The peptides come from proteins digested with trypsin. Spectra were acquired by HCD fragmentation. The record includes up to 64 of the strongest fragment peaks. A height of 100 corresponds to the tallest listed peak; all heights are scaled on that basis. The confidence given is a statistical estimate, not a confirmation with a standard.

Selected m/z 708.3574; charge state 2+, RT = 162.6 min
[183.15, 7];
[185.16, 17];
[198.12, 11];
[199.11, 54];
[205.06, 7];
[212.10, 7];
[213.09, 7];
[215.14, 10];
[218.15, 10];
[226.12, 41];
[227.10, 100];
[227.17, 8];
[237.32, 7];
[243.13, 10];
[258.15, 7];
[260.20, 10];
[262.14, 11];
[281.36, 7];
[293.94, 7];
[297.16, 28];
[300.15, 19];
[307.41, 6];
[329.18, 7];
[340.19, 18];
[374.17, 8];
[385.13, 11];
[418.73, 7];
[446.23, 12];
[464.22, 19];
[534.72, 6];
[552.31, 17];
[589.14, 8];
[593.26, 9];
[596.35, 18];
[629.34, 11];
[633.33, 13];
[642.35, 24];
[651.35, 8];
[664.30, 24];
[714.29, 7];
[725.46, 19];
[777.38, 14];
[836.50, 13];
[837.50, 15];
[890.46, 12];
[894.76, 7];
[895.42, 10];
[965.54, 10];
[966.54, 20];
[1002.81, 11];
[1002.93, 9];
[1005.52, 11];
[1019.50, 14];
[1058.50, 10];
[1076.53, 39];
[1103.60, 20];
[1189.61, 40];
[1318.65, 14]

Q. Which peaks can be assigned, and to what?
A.
* 199.11 = a2
* 215.14 = internal EI-CO
* 227.10 = b2
* 227.17 = internal LI
* 243.13 = internal EI
* 262.14 = y2
* 300.15 = internal EIG
* 340.19 = b3
* 464.22 = y4
* 593.26 = y5
* 664.30 = y6
* 777.38 = y7
* 890.46 = y8
* 1005.52 = b10-H2O
* 1019.50 = y9
* 1058.50 = y10-H2O
* 1076.53 = y10
* 1189.61 = y11
* 1318.65 = y12

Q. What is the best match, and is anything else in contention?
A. PEIGELIAEAMDK
Probability: 99%

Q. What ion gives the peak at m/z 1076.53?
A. You are looking at y10 at m/z 1076.53, which corresponds to the last 10 residues (GELIAEAMDK), charge 1+.

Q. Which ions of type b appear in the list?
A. b2 and b3.

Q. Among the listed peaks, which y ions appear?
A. y2, y4, y5, y6, y7, y8, y9, y10, y11 and y12.

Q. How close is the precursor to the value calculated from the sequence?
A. Since the calculated m/z is 708.3580, the error works out to -0.8 ppm.